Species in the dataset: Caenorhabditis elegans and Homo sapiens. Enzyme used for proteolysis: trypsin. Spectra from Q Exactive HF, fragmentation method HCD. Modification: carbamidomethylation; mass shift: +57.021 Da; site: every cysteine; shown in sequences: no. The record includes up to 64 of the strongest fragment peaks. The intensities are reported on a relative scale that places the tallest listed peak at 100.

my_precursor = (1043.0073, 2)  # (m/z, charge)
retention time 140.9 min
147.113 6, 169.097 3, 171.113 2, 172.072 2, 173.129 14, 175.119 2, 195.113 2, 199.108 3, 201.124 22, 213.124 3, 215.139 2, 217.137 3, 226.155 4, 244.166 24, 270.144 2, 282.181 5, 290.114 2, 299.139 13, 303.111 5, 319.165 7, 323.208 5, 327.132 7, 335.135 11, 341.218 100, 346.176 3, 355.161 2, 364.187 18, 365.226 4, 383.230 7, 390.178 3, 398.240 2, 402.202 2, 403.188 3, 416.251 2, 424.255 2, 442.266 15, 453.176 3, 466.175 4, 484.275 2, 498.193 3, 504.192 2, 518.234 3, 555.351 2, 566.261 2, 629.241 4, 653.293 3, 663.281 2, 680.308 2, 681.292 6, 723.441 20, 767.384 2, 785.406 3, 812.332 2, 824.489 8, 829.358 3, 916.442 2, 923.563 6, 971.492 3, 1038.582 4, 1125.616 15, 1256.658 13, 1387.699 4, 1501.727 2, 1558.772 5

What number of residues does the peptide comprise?
Length: 19 residues.

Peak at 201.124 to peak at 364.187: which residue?
The gap is 163.063, which matches tyrosine (Y), residue mass 163.063.

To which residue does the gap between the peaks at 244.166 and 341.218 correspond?
The step is 97.052; proline (P) has residue mass 97.053 and matches it.

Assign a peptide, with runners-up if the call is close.
SLYYGNMMSDVTPALTPPK - 99%

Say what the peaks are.
mz,ion
147.113,y1 +K
244.166,y2 +P
341.218,y3 +P
442.266,y4 +T
555.351,y5 +L
723.441,y7 +PA
824.489,y8 +T
923.563,y9 +V
1038.582,y10 +D
1125.616,y11 +S
1256.658,y12 +M
1387.699,y13 +M
1558.772,y15 +GN
201.124,b2 +SL
364.187,b3 +Y
829.358,b7
226.155,y2-H2O
323.208,y3-H2O
424.255,y4-H2O
346.176,b3-H2O
566.261,b5-H2O
680.308,b6-H2O
681.292,b6-NH3
812.332,b7-NH3
173.129,a2
169.097,internal PA
171.113,internal TP-CO
172.072,internal GN
195.113,internal PP
199.108,internal TP
215.139,internal LT
270.144,internal TPA
282.181,internal PAL
299.139,internal YY-CO
303.111,internal GNM
327.132,internal YY
335.135,internal YGN
383.230,internal TPAL
466.175,internal YGNM